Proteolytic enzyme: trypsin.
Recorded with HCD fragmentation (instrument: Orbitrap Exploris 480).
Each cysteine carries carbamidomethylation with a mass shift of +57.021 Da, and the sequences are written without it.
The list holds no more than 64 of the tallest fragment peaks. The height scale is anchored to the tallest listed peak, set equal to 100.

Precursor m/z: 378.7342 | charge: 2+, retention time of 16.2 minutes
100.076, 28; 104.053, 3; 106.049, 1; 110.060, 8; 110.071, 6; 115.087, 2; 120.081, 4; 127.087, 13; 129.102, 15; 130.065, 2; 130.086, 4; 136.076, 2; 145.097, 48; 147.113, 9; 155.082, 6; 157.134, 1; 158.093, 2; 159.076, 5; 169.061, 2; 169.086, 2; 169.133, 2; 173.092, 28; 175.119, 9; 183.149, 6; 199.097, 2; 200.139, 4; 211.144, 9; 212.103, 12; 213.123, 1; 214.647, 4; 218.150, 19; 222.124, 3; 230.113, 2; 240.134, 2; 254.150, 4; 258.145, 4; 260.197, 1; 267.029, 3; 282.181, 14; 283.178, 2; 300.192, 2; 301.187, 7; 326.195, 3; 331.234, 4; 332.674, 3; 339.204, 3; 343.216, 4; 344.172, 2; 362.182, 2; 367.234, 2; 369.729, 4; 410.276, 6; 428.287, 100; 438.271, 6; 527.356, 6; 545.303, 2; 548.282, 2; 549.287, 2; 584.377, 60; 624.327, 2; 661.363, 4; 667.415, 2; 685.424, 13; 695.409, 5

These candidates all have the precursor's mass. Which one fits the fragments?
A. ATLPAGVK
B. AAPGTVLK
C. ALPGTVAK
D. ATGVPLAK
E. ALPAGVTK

Chosen: D (ATGVPLAK). Compare the matched b and y ions: 5 for A, 5 for B, 6 for C, 11 for D and 4 for E.

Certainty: high
Marked peaks: y1-H2O at 129.102, y1-NH3 at 130.086, a2 at 145.097, y1 at 147.113, b2-H2O at 155.082, int. TG at 159.076, b2 at 173.092, int. PL-CO at 183.149, y2-H2O at 200.139, int. PL at 211.144, b3-H2O at 212.103, y4^2 at 214.647, y2 at 218.150, b3 at 230.113, int. TGV-H2O at 240.134, int. GVP at 254.150, int. TGV at 258.145, int. PLA at 282.181, y3 at 331.234, y7^2 at 343.216, int. GVPL at 367.234, precursor-H2O^2 at 369.729, y4-H2O at 410.276, y4 at 428.287, y5 at 527.356, y6 at 584.377, y7-H2O at 667.415, y7 at 685.424